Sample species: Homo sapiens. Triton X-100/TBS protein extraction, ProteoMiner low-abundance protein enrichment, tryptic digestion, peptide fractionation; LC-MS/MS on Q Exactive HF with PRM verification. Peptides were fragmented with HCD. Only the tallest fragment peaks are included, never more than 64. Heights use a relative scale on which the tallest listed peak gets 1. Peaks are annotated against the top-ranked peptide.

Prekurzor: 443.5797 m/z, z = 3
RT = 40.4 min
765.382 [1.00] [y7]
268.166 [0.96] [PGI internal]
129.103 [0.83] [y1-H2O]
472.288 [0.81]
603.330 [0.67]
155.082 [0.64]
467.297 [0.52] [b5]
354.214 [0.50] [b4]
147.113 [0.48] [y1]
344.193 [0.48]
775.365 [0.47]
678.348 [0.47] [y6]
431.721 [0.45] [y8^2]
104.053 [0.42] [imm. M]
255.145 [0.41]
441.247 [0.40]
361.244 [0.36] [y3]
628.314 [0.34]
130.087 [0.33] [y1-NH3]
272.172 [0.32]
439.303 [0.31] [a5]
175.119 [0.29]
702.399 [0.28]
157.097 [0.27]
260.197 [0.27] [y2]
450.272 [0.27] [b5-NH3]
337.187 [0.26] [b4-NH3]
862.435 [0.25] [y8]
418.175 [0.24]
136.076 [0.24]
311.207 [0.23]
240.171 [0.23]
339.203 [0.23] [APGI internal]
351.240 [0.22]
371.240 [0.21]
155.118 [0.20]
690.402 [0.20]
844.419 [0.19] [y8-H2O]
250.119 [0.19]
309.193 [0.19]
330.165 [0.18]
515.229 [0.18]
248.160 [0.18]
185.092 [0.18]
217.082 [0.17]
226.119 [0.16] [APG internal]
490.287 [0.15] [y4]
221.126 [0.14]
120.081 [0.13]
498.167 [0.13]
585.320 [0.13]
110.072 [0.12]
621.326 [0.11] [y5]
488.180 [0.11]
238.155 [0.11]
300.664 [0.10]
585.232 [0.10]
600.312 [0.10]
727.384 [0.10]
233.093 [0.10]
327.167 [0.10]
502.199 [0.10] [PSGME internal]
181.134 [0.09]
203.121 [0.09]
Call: KAPGIPSGMETLK
Confidence: very strong
Alternatives: none found
Modifications: none
Elemental formula: C58H101N15O18S
Calculated mass: 1327.7170 Da
Mass error: +0.2 ppm
Matched intensity: 46%
Protein match: Sulfotransferase 1A1 (SULT1A1, P50225)
Position in protein: 85-97
Protein's organism: Homo sapiens
Residues whose order the peaks leave open: K1-G4